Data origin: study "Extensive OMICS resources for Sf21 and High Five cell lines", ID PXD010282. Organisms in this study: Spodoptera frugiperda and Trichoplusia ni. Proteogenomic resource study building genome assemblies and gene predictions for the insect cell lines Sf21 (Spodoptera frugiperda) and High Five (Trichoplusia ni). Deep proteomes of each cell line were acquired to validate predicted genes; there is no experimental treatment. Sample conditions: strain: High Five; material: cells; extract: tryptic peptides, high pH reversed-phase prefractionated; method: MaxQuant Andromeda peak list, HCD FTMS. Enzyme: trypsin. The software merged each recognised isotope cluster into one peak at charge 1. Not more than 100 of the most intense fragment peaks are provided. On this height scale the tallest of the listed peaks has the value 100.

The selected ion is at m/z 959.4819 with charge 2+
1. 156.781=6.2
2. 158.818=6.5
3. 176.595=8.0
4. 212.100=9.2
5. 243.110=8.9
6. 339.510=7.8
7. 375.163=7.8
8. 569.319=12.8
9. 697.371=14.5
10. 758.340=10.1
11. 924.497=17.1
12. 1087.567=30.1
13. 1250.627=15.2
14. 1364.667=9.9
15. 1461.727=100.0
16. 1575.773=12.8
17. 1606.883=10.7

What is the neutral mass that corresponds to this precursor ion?
1916.949 Da, calculated as (m/z − 1.00728) × 2.

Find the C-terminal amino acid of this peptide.
Residue: arginine (R).

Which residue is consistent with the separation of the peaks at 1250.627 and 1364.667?
A difference of 114.040 is observed; it matches asparagine (N), residue mass 114.043.

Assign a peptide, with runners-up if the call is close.
* LTQNPNYYNLQGVTHR (confidence 99%)

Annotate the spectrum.
243.11  int QN
569.32  y5
697.37  y6
924.50  y8
1087.57  y9
1250.63  y10
1364.67  y11
1461.73  y12
1575.77  y13

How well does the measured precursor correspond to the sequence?
Since the calculated m/z is 959.4819, the error works out to 0.0 ppm.

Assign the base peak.
That's y12 at m/z 1461.727, in other words the last 12 residues (PNYYNLQGVTHR), charge 1+.

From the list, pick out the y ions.
y5, y6, y8, y9, y10, y11, y12 and y13.